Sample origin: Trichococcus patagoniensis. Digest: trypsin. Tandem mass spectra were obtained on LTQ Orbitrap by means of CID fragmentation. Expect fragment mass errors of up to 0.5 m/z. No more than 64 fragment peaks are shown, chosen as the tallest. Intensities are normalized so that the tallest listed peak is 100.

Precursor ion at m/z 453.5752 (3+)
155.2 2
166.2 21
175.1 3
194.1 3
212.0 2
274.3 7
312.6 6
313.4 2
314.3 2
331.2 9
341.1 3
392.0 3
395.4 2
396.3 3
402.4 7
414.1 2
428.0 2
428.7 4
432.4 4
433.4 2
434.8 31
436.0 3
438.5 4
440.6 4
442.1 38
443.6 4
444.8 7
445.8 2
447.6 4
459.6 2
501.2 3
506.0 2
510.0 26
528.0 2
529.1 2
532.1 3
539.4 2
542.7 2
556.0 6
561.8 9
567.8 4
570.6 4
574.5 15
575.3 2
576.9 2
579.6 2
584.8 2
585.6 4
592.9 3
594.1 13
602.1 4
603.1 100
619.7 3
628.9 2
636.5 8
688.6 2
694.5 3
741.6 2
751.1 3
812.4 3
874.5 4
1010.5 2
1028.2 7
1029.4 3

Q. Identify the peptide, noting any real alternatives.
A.
* GPGETKLETDRR (firm, 99%)

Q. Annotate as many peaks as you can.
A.
mz,ion
175.1,y(1)
331.2,y(2)
166.2,y(2)(2+)
510.0,y(8)(2+)
574.5,y(9)(2+)
603.1,y(10)(2+)
434.8,y(11)(3+)
341.1,b(4)
442.1,b(5)
812.4,b(8)
592.9,b(11)(2+)
594.1,y(10)-H2O(2+) or y(10)-NH3(2+)

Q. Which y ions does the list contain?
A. y1, y2, y8, y9, y10 and y11.

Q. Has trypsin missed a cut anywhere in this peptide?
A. 2, C-terminal to K6 and R11.

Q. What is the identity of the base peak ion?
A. The signal at m/z 603.1 is annotated y(10)(2+): the last 10 residues (GETKLETDRR), charge 2+.

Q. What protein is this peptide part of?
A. GTPase HflX (hflX, A0A2T5IKH8), residues 153 to 164.